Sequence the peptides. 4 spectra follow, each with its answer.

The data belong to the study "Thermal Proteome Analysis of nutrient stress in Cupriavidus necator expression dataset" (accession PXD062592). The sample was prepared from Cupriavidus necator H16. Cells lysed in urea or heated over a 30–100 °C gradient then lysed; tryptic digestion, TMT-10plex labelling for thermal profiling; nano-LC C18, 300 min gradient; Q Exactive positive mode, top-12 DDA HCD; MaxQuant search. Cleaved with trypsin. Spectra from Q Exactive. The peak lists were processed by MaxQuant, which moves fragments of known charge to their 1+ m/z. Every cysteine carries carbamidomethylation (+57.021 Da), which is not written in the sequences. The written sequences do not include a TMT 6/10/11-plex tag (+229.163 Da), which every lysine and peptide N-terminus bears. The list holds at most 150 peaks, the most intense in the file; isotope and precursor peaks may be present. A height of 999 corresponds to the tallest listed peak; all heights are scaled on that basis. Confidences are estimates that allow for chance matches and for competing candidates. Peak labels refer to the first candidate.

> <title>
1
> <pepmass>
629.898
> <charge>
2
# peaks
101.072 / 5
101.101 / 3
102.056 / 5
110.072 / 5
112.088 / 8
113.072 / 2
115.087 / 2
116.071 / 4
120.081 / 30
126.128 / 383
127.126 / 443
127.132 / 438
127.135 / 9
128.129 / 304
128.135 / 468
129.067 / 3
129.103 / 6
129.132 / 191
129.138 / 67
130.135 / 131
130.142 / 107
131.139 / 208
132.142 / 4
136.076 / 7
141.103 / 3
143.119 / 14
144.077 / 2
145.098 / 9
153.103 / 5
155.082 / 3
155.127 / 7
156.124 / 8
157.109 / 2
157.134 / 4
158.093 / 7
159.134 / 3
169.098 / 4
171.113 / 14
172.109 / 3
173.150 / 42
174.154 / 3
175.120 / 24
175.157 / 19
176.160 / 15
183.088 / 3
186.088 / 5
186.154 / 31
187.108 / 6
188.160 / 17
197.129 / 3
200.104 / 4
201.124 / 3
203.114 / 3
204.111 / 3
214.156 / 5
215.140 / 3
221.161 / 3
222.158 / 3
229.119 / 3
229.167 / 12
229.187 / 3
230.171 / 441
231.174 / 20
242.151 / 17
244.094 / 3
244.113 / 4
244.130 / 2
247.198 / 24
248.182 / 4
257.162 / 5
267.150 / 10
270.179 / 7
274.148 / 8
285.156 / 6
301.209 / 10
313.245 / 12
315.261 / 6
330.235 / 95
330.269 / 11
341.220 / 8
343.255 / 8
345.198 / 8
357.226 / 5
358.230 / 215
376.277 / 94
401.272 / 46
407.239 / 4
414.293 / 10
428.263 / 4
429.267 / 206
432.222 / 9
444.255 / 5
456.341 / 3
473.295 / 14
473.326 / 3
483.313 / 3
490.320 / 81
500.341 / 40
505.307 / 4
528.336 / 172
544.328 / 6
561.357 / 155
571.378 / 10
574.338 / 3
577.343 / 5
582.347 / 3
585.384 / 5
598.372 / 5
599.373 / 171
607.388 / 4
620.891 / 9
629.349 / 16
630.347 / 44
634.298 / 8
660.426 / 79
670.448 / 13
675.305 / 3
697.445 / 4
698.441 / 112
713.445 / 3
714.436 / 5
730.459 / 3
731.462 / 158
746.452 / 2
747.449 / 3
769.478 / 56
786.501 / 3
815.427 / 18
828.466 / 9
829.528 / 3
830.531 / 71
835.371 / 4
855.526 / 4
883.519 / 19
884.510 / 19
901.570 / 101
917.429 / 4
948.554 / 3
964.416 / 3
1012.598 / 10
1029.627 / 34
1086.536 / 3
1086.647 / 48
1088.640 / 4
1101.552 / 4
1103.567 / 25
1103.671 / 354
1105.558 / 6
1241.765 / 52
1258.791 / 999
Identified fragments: imm. Q at 101.07, tag reporter at 126.13, tag reporter at 127.13, tag reporter at 127.13, tag reporter at 127.14, tag reporter at 128.13, tag reporter at 128.14, tag reporter at 129.13, tag reporter at 129.14, tag reporter at 130.14, tag reporter at 130.14, tag reporter at 131.14, tag reporter iso1 at 132.14, int(AV-CO) at 143.12, int(AN-CO) at 158.09, int(AV) at 171.11, int(AN) at 186.09, whole tag at 230.17, whole tag iso1 at 231.17, int(AVA) at 242.15, int(VAV) at 270.18, int(VAN) at 285.16, a1 at 330.24, int(AVAV) at 341.22, b1 at 358.23, y1 at 376.28, a2 at 401.27, b2 at 429.27, y2-NH3 at 473.30, y2 at 490.32, a3 at 500.34, b3 at 528.34, y3-NH3 at 544.33, y3 at 561.36, a4 at 571.38, b4-NH3 at 582.35, b4 at 599.37, precursor-H2O(2+) at 620.89, y4 at 660.43, a5 at 670.45, b5 at 698.44, y5-NH3 at 714.44, y5 at 731.46, b6 at 769.48, y6 at 830.53, a7 at 855.53, b7 at 883.52, y7 at 901.57, precursor at 1258.79
Interpretation: QAVAVANK, 0.99
Modified residues: only the fixed ones; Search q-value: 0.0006; Protein: ABC-type transporter, periplasmic component: HAAT family (livK1, Q0K8G3); Position in protein: 81-88; Order not shown by the fragments: none

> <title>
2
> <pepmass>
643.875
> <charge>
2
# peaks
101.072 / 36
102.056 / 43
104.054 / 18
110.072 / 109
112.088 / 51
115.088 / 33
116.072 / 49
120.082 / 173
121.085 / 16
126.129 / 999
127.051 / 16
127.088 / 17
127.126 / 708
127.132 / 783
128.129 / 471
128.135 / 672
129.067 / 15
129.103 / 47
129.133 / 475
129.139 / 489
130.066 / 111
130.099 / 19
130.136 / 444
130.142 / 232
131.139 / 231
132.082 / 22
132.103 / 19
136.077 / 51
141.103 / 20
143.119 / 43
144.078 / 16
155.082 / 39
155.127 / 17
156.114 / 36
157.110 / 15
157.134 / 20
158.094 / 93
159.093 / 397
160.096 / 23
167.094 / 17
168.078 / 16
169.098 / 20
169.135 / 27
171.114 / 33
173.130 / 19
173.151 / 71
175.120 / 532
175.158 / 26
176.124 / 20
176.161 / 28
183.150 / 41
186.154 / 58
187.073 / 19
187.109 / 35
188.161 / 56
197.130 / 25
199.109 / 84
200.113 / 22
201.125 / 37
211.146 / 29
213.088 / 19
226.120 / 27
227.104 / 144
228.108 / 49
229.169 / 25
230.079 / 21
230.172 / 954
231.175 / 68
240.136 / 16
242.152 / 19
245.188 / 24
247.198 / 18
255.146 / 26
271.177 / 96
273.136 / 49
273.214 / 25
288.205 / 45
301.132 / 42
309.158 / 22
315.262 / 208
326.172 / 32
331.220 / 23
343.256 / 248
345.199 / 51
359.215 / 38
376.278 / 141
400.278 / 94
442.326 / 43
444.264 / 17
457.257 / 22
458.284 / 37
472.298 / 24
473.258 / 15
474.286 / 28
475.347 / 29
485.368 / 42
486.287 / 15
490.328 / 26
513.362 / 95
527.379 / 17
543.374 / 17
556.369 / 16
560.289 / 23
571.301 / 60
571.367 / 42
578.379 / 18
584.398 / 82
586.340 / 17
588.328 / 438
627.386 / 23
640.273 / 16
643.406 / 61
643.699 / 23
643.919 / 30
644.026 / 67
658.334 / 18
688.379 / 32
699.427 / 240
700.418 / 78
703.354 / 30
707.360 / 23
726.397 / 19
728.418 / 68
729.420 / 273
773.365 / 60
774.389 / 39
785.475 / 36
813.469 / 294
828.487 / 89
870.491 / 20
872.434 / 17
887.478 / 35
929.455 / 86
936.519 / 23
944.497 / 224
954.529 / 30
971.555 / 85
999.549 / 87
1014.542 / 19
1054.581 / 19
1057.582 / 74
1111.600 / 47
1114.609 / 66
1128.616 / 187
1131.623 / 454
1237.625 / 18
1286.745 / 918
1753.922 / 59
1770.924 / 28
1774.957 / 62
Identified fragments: imm. R-NH3 at 112.09, tag reporter at 126.13, tag reporter at 127.13, tag reporter at 127.13, tag reporter at 128.13, tag reporter at 128.14, tag reporter at 129.13, tag reporter at 129.14, tag reporter at 130.14, tag reporter at 130.14, tag reporter at 131.14, y1-H2O at 157.11, y1-NH3 at 158.09, imm. W at 159.09, imm. W iso1 at 160.10, y1 at 175.12, y1 iso1 at 176.12, whole tag at 230.17, whole tag iso1 at 231.18, int(GLA) at 242.15, y2-NH3 at 271.18, y2 at 288.21, a1 at 315.26, b1 at 343.26, b2 at 400.28, y3-NH3 at 457.26, y3 at 474.29, a3 at 485.37, b3 at 513.36, y4-NH3 at 571.30, b4 at 584.40, y4 at 588.33, b5 at 699.43, y5 at 703.35, y6 at 774.39, a6 at 785.48, b6 at 813.47, y7 at 887.48, y8 at 944.50, a7 at 971.56, b7 at 999.55, precursor at 1286.75
Interpretation: IGLADNWLR, 0.99
Modified residues: only the fixed ones; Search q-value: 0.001; Protein: Carbonic anhydrase 2 (can, Q0KFA0); Position in protein: 114-122; Order not shown by the fragments: none

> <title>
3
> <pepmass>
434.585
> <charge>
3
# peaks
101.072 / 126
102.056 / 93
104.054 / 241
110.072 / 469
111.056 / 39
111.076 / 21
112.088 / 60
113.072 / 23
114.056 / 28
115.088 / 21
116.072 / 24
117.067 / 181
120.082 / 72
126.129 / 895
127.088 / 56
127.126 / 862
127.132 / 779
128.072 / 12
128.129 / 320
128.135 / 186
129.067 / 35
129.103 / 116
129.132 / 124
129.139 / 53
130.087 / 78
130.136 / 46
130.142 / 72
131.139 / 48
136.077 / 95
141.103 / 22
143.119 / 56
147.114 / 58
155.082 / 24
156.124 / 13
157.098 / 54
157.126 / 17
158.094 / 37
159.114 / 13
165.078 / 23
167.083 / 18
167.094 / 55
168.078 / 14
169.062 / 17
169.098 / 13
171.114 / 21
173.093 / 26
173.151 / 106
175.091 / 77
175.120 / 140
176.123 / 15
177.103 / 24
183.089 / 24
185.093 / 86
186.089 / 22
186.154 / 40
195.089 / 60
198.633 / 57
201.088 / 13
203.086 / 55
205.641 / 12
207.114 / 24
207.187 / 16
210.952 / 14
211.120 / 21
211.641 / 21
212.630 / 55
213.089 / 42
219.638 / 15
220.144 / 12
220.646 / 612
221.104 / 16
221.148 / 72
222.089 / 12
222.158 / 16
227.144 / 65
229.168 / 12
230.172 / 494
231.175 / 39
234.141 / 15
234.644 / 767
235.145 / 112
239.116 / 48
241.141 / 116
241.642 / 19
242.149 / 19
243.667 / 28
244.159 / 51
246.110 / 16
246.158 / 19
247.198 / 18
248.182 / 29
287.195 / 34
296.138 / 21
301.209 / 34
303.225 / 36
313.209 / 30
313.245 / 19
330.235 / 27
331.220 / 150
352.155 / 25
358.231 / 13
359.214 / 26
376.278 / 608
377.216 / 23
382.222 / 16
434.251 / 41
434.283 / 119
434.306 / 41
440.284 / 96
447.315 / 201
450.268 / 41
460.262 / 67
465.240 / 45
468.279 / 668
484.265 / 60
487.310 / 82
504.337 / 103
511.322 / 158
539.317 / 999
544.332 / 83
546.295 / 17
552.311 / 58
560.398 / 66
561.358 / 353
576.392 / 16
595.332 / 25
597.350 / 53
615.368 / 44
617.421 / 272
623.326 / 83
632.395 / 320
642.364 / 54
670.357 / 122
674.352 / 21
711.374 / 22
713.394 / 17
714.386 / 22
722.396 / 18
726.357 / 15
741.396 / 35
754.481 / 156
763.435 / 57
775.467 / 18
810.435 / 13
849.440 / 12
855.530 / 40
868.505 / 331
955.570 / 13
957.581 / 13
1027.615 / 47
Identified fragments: imm. Q at 101.07, imm. M at 104.05, imm. H at 110.07, imm. H iso1 at 111.08, tag reporter at 126.13, tag reporter at 127.13, tag reporter at 127.13, tag reporter at 128.13, tag reporter at 128.14, int(AG) at 129.07, tag reporter at 129.13, tag reporter at 129.14, tag reporter at 130.14, tag reporter at 130.14, tag reporter at 131.14, int(GQ-CO) at 158.09, int(AM-CO) at 175.09, int(GQ) at 186.09, int(AM) at 203.09, whole tag at 230.17, whole tag iso1 at 231.18, b2(2+) at 234.64, b2(2+) iso1 at 235.15, y2-NH3(2+) at 244.16, a1 at 303.23, b1 at 331.22, y1 at 376.28, y5(2+) at 382.22, a2 at 440.28, b2-H2O at 450.27, b2 at 468.28, y2-NH3 at 487.31, y2 at 504.34, a3 at 511.32, b3 at 539.32, y3-NH3 at 544.33, y3 at 561.36, y4-NH3 at 615.37, y4 at 632.40, a4 at 642.36, b4 at 670.36, b5 at 741.40, y5 at 763.44
Interpretation: THAMAGQK, 0.99
Modified residues: only the fixed ones; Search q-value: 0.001; Protein: Phosphogluconate dehydratase (edd2, Q0JY25); Position in protein: 29-36; Order not shown by the fragments: none

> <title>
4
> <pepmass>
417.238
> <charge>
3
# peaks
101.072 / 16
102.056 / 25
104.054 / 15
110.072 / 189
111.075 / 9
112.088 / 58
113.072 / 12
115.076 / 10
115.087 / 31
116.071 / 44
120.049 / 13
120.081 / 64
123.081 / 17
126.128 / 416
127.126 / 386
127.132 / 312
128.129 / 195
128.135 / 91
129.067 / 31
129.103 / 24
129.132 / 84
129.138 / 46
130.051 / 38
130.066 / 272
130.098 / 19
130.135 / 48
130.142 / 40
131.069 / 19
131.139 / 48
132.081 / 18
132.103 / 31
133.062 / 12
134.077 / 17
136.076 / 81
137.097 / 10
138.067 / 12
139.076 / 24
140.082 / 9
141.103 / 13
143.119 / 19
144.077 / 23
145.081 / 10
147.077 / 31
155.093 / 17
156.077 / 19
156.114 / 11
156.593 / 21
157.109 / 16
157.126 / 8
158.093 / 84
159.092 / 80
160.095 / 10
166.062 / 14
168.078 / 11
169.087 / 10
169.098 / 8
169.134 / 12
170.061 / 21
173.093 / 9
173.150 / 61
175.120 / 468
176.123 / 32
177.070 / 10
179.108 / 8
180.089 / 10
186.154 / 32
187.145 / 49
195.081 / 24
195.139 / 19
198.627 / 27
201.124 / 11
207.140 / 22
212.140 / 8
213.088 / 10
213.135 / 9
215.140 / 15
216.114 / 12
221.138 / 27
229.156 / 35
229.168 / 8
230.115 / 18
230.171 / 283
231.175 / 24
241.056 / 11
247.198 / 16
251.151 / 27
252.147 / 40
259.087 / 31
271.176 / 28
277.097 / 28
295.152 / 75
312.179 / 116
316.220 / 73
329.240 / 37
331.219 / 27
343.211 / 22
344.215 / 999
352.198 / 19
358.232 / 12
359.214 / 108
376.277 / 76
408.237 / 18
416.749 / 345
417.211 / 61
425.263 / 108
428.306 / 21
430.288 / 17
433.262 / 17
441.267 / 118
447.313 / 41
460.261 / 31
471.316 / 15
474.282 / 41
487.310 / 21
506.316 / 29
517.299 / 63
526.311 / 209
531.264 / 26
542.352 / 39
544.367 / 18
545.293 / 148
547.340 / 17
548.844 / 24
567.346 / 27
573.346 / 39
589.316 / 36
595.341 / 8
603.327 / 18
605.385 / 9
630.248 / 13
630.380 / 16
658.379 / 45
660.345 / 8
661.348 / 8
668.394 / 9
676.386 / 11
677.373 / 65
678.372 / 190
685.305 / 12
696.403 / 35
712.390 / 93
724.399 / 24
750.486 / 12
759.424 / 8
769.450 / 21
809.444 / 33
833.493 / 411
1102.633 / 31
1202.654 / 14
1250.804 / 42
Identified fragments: imm. H at 110.07, imm. H iso1 at 111.08, imm. R-NH3 at 112.09, tag reporter at 126.13, tag reporter at 127.13, tag reporter at 127.13, tag reporter at 128.13, tag reporter at 128.14, tag reporter at 129.13, tag reporter at 129.14, tag reporter at 130.14, tag reporter at 130.14, tag reporter at 131.14, y2(2+) at 156.59, y1-H2O at 157.11, y1-NH3 at 158.09, imm. W at 159.09, imm. W iso1 at 160.10, y1 at 175.12, y1 iso1 at 176.12, int(TI-CO) at 187.15, y3(2+) at 213.14, int(TI) at 215.14, whole tag at 230.17, whole tag iso1 at 231.18, int(IH) at 251.15, y2-NH3 at 295.15, y2 at 312.18, a1 at 316.22, b1 at 344.22, int(TIH) at 352.20, y3-NH3 at 408.24, y3 at 425.26, b2 at 441.27, y4 at 526.31, a4 at 696.40, y5 at 712.39, b4 at 724.40, y6 at 809.44
Interpretation: NPPWTIHR, 0.99
Modified residues: only the fixed ones; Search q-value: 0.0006; Protein: Electron transfer flavoprotein-ubiquinone oxidoreductase (fixC, Q0KC07); Position in protein: 426-433; Order not shown by the fragments: none